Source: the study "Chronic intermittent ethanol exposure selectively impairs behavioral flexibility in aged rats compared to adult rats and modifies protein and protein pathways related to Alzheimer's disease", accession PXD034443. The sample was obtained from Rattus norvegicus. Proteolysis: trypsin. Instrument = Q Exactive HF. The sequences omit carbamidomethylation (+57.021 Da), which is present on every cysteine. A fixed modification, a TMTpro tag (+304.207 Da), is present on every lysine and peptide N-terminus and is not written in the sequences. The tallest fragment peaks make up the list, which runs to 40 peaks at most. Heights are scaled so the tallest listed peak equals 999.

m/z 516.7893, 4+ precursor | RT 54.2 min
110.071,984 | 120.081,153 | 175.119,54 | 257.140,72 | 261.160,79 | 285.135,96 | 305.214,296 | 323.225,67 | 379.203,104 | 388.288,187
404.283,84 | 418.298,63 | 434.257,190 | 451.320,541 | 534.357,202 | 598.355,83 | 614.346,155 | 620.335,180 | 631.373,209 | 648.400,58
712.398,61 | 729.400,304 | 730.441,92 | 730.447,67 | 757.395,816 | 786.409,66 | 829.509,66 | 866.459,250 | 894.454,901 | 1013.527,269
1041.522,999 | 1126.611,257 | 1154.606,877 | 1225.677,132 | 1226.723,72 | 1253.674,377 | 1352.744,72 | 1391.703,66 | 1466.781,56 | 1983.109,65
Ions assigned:
451.320 y1 +K
598.355 y2 +M(ox)
712.398 y3 +N
434.257 b1 +E
620.335 b2 +W
757.395 b3 +H
379.203 b3++
894.454 b4 +H
1041.522 b5 +F
1154.606 b6 +L
1253.674 b7 +V
1352.744 b8 +V
1466.781 b9 +N
534.357 y2-CH4SO
648.400 y3-CH4SO
729.400 a3
866.459 a4
1013.527 a5
1126.611 a6
1225.677 a7
257.140 int(HF-CO)
261.160 int(FL)
285.135 int(HF)
110.071 imm H
120.081 imm F
305.214 cleaved tag
Peptide call: EWHHFLVVNM(ox)K [firm, 99%]
Error: +0.4 ppm | Explained intensity: 86% | Backbone bonds with an ion: 10 of 10 | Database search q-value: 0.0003 | Residues the ladder does not order: none